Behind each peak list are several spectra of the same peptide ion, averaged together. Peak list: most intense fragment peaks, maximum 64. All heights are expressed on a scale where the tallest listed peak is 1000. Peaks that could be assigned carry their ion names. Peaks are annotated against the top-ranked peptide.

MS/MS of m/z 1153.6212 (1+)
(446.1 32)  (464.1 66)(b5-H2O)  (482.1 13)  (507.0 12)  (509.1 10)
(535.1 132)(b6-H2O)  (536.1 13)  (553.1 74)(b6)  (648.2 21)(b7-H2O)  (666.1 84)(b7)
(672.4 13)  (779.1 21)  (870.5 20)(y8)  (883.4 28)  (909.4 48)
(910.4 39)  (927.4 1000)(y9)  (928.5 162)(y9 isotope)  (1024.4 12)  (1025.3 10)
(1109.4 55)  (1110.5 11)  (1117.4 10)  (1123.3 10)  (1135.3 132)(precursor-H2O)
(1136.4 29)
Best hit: Q(-17.03)DGPTALILSR
P(correct): 99%
Chemical formula: C50H84N14O17
Monoisotopic mass: 1152.6139 Da
Intensity explained: 82%
Bonds covered: 4 of 10
Protein's organism: Escherichia coli
Order taken from the database: Q1-D2, P4-A6, I8-R11

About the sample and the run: Species: Escherichia coli. Tandem mass spectra were obtained by CID. Fragment masses are of low resolution, good to about 0.5 m/z.